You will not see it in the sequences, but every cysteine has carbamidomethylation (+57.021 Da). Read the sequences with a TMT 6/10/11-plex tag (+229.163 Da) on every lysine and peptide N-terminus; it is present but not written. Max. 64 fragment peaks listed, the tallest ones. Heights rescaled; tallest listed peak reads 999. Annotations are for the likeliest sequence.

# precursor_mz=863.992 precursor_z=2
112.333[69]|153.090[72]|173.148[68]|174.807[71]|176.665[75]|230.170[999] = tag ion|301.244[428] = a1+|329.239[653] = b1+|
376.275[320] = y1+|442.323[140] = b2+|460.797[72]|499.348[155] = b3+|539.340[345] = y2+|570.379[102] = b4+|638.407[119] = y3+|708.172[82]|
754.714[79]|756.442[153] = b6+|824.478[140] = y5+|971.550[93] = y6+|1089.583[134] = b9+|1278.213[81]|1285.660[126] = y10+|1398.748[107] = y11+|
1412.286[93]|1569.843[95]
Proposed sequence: VIGAGEFGEVYK
Reliability: 99%
Modifications: only the fixed ones | Monoisotopic mass: 1725.9707 Da

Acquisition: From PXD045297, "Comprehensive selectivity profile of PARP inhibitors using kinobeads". Derived from Homo sapiens. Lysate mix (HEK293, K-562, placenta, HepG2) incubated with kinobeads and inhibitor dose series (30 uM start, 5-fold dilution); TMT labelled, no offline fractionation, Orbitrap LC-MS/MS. The sample: material: lysate mix of HEK293, K-562, HepG2 cells and placenta; method: kinobeads pull-down, TMT labelled. Digest: trypsin.